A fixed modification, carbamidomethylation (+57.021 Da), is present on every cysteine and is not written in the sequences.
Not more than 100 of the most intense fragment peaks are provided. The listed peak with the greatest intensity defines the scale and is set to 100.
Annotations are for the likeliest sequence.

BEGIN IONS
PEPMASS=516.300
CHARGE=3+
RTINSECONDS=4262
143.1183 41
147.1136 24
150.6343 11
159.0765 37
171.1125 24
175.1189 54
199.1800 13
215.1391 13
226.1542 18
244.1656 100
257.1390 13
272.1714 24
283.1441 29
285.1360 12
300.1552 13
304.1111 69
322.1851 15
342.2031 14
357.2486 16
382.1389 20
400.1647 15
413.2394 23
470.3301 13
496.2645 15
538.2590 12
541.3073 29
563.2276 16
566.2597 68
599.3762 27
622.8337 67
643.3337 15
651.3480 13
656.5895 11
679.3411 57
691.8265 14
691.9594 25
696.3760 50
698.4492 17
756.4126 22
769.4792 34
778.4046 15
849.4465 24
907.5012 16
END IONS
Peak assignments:
  147.1136 y1
  244.1656 y2
  357.2486 y3
  470.3301 y4
  599.3762 y5
  698.4492 y6
  769.4792 y7
  322.1851 b3
  566.2597 b5
  679.3411 b6
  778.4046 b7
  849.4465 b8
  226.1542 y2-18
  538.2590 a5
  651.3480 a6
  300.1552 internal AVE
  342.2031 internal VEL
  382.1389 internal HED
  413.2394 internal AVEL
ID: AIHEDIVAVELLPK (prob. 99%)
PTMs: none
Bonds covered: 10 of 13
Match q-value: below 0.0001
Protein: Exosome complex exonuclease RRP44 (DIS3, F1N1R4)
Position in protein: 286-299
Protein's organism: Bos taurus
Precursor neutral mass: 1545.878 Da

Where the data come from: Sampled organism(s): Bos taurus. Conditions of this sample: material: anterior pituitary; time: 21 weeks of age. Proteins were subjected to digestion with trypsin. Instrument: Q Exactive HF; fragmentation: HCD.